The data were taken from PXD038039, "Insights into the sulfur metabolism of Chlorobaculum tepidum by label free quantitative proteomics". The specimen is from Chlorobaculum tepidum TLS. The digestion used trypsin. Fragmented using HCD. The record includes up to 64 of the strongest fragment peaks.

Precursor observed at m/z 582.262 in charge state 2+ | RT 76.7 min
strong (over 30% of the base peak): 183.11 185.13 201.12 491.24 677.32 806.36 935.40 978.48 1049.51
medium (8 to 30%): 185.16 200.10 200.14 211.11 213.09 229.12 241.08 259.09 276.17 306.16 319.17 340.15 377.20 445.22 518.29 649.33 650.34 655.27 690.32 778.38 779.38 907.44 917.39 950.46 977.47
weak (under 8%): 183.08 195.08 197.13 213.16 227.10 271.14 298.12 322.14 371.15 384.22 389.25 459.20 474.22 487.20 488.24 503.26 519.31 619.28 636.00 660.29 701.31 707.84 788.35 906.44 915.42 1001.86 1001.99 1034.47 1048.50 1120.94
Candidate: EVEEWNAMR - 0.99
Molecular formula: C49H74N14O17S
Monoisotopic mass: 1162.5077 Da
Matched intensity: 50%
Bond coverage: 7 of 8
Protein match: Pentapeptide repeat family protein (CT2067, Q8KAT8)
Protein positions: 259-267
Neutral mass: 1162.509 Da
Stretches of unproven order: M8-R9
Ions assigned: {"a2": 201.12, "b2-H2O": 211.11, "b2": 229.12, "internal-EE-H2O": 241.08, "internal-EE": 259.09, "y2": 306.16, "b3-H2O": 340.15, "y3": 377.20, "y7-H2O++": 459.20, "y4-NH3": 474.22, "b4": 487.20, "y4": 491.24, "b5-H2O": 655.27, "y5-NH3": 660.29, "y5": 677.32, "y6-H2O": 788.35, "y6": 806.36, "y7-H2O": 917.39, "y7": 935.40, "y8": 1034.47}
Probable second peptide in the scan: IAAQEMELTR (2+), giving b2 185.13, y2 276.17, b4 384.22, y3 389.25, y4 518.29, y5 649.33, y6 778.38, y7 906.44, y8 977.47